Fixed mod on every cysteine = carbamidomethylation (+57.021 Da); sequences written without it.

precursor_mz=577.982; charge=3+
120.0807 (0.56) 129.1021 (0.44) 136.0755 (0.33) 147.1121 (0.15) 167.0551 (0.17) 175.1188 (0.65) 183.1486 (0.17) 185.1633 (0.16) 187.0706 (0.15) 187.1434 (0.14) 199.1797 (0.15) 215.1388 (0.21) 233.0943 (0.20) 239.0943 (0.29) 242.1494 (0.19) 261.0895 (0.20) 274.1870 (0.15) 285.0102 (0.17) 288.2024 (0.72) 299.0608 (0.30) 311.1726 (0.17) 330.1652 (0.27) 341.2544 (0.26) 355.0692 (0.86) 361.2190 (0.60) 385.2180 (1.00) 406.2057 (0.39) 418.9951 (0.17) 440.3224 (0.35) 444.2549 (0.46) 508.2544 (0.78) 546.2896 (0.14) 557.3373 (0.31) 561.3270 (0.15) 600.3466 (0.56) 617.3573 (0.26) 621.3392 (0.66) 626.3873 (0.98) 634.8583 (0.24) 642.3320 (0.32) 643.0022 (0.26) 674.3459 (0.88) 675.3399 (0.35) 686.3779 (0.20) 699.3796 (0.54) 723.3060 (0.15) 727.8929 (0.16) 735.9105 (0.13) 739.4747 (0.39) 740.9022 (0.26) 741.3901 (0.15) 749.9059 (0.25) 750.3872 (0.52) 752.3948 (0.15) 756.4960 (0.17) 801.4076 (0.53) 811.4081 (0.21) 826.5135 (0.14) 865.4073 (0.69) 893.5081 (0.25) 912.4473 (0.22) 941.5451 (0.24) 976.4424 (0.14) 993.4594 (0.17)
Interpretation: KLVVGELQDELM[Oxidation]SVR [99%]
Mods: oxidation on M12 | Chemical formula: C74H130N20O25S | Theoretical neutral mass: 1730.9237 Da | Explained intensity: 37% | Backbone bonds with an ion: 11 of 14 | From protein: EVI5-like protein (EVI5L, Q96CN4) | Protein positions: 552-566 | Protein's organism: Homo sapiens | Precursor neutral mass: 1730.924 Da | Stretches of unproven order: K1-V3, G5-E6
Ions assigned:
120.0807 (0.56)[n/a] 129.1021 (0.44)[n/a] 136.0755 (0.33)[n/a] 147.1121 (0.15)[n/a] 167.0551 (0.17)[n/a] 175.1188 (0.65)[y1] 183.1486 (0.17)[n/a] 185.1633 (0.16)[n/a] 187.0706 (0.15)[n/a] 187.1434 (0.14)[n/a] 199.1797 (0.15)[n/a] 215.1388 (0.21)[n/a] 233.0943 (0.20)[n/a] 239.0943 (0.29)[n/a] 242.1494 (0.19)[n/a] 261.0895 (0.20)[n/a] 274.1870 (0.15)[y2] 285.0102 (0.17)[n/a] 288.2024 (0.72)[n/a] 299.0608 (0.30)[n/a] 311.1726 (0.17)[y5^2] 330.1652 (0.27)[n/a] 341.2544 (0.26)[b3] 355.0692 (0.86)[n/a] 361.2190 (0.60)[y3] 385.2180 (1.00)[n/a] 406.2057 (0.39)[n/a] 418.9951 (0.17)[n/a] 440.3224 (0.35)[b4] 444.2549 (0.46)[y4-64] 508.2544 (0.78)[y4] 546.2896 (0.14)[n/a] 557.3373 (0.31)[y5-64] 561.3270 (0.15)[n/a] 600.3466 (0.56)[n/a] 617.3573 (0.26)[n/a] 621.3392 (0.66)[y5] 626.3873 (0.98)[b6] 634.8583 (0.24)[n/a] 642.3320 (0.32)[n/a] 643.0022 (0.26)[n/a] 674.3459 (0.88)[n/a] 675.3399 (0.35)[n/a] 686.3779 (0.20)[y6-64] 699.3796 (0.54)[n/a] 723.3060 (0.15)[n/a] 727.8929 (0.16)[n/a] 735.9105 (0.13)[n/a] 739.4747 (0.39)[b7] 740.9022 (0.26)[n/a] 741.3901 (0.15)[n/a] 749.9059 (0.25)[n/a] 750.3872 (0.52)[y6] 752.3948 (0.15)[n/a] 756.4960 (0.17)[n/a] 801.4076 (0.53)[y7-64] 811.4081 (0.21)[n/a] 826.5135 (0.14)[n/a] 865.4073 (0.69)[y7] 893.5081 (0.25)[n/a] 912.4473 (0.22)[n/a] 941.5451 (0.24)[n/a] 976.4424 (0.14)[y8-17] 993.4594 (0.17)[y8]

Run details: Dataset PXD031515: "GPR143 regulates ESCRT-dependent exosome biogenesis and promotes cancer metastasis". In terms of species, the sample is from Homo sapiens. Measurements were performed with Q Exactive as the instrument.